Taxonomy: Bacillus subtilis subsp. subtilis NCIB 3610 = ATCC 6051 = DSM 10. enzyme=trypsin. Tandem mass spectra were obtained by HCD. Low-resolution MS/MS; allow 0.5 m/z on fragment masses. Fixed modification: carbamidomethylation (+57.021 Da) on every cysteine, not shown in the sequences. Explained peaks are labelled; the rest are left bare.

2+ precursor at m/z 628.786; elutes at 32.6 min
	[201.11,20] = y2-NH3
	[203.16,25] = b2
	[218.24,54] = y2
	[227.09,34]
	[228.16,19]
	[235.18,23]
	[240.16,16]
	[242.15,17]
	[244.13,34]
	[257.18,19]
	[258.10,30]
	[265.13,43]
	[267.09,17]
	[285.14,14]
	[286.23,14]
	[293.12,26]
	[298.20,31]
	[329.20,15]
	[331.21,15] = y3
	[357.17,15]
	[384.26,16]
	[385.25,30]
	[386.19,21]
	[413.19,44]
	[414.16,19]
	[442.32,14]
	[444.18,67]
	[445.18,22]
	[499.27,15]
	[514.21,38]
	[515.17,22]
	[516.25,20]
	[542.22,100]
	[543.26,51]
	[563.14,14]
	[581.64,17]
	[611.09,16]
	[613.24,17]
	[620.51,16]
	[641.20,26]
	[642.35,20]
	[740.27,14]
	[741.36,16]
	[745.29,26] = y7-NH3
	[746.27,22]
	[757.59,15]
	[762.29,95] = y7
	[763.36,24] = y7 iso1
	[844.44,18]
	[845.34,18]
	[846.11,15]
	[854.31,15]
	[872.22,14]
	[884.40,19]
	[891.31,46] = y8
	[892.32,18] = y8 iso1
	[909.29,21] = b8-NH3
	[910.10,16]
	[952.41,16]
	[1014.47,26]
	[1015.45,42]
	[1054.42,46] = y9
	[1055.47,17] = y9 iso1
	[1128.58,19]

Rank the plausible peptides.
AMYEGMNELAK - 0.99

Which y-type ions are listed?
y2, y3, y7, y8 and y9.

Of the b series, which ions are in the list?
b2.

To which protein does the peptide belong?
Thiamine-monophosphate kinase (thiL, O05514), residues 101 to 111.

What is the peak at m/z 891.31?
The identity of the m/z 891.31 peak is y8: the last 8 residues (EGMNELAK), charge 1+.